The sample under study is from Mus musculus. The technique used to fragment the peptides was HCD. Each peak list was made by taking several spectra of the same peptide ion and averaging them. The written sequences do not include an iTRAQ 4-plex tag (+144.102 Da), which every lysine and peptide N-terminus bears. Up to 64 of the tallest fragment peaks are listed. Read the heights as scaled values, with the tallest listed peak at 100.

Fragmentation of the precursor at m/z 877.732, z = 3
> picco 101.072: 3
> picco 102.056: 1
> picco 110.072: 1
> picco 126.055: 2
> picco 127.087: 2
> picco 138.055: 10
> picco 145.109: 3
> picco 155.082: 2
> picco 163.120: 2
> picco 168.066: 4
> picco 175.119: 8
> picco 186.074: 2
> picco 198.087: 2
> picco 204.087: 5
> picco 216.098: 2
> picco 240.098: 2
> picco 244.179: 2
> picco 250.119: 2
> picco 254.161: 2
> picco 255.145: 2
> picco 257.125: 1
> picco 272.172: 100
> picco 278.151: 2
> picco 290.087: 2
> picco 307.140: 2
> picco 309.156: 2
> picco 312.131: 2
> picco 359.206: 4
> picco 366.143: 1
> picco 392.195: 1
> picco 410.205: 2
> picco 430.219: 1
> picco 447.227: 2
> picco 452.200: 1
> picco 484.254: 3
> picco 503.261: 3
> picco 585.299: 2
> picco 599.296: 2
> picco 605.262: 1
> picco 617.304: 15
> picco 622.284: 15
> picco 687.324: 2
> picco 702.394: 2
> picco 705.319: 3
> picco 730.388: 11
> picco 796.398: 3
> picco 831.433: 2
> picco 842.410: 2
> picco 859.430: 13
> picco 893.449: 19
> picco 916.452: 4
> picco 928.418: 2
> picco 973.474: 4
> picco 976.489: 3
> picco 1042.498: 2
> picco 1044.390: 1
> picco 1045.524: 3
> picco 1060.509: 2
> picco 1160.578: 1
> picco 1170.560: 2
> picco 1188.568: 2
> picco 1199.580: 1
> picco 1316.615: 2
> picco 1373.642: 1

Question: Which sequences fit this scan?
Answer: VDGSNLEGGSQQGPST[Phospho]PPNTPDPR
Est. probability: 85%
Lower-ranked matches: VDGSNLEGGSQQGPS[Phospho]TPPNTPDPR (10%)

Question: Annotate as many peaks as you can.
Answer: y2 (272.172); y8 (893.449); int(PPNTPD) (622.284); b5 (617.304); b7 (859.430); b6 (730.388); y1 (175.119); b9 (973.474); b2 (359.206); b8 (916.452); y4 (484.254); y7 (796.398); b4 (503.261); intact tag (145.109); y9-H3PO4 (976.489); immonium Q (101.072); b5-H2O (599.296); b10 (1060.509); a6 (702.394); int(SQ) (216.098); b10-H2O (1042.498); y2-NH3 (255.145); b11 (1188.568); b12 (1316.615); int(SQ-H2O) (198.087); int(GP) (155.082); y5 (585.299); int(PPNT) (410.205); y8 2+ (447.227); int(GP-CO) (127.087); y2-H2O (254.161); int(PPN) (309.156); b7-NH3 (842.410); b1 (244.179); a7 (831.433); b11-H2O (1170.560); b13 (1373.642); immonium E (102.056); int(QQ) (257.125); y11-H3PO4 (1160.578)

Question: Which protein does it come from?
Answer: Myozenin-2 (Myoz2, Q9JJW5), residues 92 to 115.